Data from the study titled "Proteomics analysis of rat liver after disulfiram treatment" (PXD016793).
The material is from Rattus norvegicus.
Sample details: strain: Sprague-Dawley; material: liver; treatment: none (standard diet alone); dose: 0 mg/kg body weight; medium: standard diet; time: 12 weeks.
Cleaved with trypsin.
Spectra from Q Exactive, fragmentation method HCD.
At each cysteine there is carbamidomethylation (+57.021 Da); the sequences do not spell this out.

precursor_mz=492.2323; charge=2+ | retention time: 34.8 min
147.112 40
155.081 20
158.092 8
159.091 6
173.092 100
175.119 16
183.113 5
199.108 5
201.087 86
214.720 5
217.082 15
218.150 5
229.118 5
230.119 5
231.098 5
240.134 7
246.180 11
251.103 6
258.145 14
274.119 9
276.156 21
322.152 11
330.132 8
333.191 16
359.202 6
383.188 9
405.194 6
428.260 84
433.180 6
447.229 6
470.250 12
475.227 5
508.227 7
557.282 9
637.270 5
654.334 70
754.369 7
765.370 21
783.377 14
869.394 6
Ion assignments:
mz,ion
147.11,y1
159.09,W immonium
173.09,a2
201.09,b2
322.15,internal PSH
330.13,b3
333.19,y2
383.19,y6-H2O(2+)
470.25,y3
508.23,internal PSHW
557.28,y4
654.33,y5
765.37,y6-H2O
783.38,y6
Candidate sequences:
* AEEPSHWK (99%)
Modified residues: none; Molecular formula: C44H62N12O14; Calculated monoisotopic mass: 982.4508 Da; Error: -0.8 ppm; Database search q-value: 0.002; Precursor neutral mass: 982.450 Da; Termini: one end was not made by the enzyme